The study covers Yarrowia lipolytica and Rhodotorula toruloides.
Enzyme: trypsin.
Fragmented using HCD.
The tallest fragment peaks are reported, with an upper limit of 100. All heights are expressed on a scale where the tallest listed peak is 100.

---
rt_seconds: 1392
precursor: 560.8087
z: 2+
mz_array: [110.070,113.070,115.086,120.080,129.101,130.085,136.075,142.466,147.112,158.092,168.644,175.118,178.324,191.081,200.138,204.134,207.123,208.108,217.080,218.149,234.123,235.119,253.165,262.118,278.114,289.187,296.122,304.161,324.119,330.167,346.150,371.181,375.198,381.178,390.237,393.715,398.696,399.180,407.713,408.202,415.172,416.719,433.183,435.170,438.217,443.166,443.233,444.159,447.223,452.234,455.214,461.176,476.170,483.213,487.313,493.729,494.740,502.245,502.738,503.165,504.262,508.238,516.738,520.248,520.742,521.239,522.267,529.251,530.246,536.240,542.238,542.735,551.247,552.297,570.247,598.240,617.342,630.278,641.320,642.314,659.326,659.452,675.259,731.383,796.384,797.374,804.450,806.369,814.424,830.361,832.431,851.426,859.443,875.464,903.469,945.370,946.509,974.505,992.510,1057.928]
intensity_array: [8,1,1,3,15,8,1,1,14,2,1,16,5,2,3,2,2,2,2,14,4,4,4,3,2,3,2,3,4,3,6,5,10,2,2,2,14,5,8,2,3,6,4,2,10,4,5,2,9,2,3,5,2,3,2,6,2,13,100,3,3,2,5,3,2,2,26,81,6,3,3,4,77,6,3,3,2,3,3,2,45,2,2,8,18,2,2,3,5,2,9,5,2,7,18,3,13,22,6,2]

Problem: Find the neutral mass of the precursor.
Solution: 1119.603 Da, which is the difference m/z − 1.00728 multiplied by 2.

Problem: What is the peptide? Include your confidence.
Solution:
1. LREAFNTAAK (prob. 0.99)

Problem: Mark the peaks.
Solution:
y_1	147.112
y_2	218.149
y_3	289.187
y_4	390.237
y_8	851.426
y_9^2	504.262
b_5	617.342
b_6	731.383
b_7	832.431
b_7^2	416.719
b_8	903.469
b_8^2	452.234
b_9	974.505
y_1-18	129.101
y_1-17	130.085
y_2-18	200.138
b_2-17	253.165
b_7-18	814.424
b_7-18^2	407.713
b_7-17^2	408.202
b_8-18^2	443.233
a_9	946.509
prec-17^2	552.297
Imm-F	120.080